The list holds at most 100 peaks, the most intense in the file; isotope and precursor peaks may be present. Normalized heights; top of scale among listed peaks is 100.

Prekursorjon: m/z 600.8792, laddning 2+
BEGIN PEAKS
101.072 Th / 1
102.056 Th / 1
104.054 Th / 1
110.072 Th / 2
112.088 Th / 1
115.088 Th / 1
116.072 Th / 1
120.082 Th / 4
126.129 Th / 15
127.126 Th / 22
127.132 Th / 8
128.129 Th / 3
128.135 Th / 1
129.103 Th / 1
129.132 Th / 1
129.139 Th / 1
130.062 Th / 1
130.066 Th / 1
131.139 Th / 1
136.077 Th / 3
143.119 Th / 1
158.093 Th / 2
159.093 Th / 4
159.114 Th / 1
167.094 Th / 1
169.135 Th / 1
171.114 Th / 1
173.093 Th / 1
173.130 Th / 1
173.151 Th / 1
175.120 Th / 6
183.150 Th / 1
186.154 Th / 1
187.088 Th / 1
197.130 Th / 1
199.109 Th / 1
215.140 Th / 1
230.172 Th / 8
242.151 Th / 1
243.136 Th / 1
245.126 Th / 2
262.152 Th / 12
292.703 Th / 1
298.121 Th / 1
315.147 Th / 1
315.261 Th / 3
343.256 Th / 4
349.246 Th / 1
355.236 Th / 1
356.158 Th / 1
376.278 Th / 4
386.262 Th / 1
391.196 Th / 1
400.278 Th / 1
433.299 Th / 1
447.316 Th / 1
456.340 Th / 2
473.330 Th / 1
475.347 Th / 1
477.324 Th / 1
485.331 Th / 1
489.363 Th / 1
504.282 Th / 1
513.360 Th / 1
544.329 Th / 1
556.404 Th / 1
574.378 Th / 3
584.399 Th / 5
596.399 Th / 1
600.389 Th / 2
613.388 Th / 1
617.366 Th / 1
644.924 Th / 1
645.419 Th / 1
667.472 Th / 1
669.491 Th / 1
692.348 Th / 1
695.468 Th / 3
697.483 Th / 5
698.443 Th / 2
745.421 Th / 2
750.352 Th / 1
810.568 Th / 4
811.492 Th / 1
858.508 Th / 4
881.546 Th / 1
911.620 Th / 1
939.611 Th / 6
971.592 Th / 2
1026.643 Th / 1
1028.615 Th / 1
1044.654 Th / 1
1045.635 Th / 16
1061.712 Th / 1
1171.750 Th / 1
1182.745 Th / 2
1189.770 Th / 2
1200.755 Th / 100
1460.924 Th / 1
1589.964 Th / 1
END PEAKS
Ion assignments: imm(Q) (101.072) | imm(E) (102.056) | imm(R-NH3) (112.088) | tag reporter (126.129) | tag reporter (127.126) | tag reporter (127.132) | tag reporter (128.129) | tag reporter (128.135) | tag reporter (129.132) | tag reporter (129.139) | tag reporter (131.139) | y1-NH3 (158.093) | y1 (175.120) | whole tag (230.172) | y2-NH3 (245.126) | y2 (262.152) | a1 (315.261) | b1 (343.256) | int LQL (355.236) | y3 (391.196) | b2 (456.340) | y4 (504.282) | a3 (556.404) | b3 (584.399) | y5 (617.366) | a4 (669.491) | b4 (697.483) | y6 (745.421) | b5 (810.568) | y7 (858.508) | a6 (911.620) | b6 (939.611) | b7 (1026.643) | prec (1200.755)
Candidate: [TMT6plex]-LLQLLESR (near certain)
Chemical formula: C51[13C]4H98N13[15N]O15
Monoisotopic mass: 1199.7441 Da
Error: -0.2 ppm
Backbone bonds with an ion: 7 of 7
From protein: Small ribosomal subunit protein uS4 (rpsD, Q0K644)
Protein positions: 91-98
Species: Cupriavidus necator

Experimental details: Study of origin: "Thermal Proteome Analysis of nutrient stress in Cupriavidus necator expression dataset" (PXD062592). The sample originates from Cupriavidus necator H16. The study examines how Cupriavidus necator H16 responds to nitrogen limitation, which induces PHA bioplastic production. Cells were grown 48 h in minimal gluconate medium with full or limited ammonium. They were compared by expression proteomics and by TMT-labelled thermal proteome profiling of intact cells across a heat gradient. Sample conditions: strain: H16; material: cells. The peptides come from proteins digested with trypsin. Measured on Q Exactive. The software merged each recognised isotope cluster into one peak at charge 1.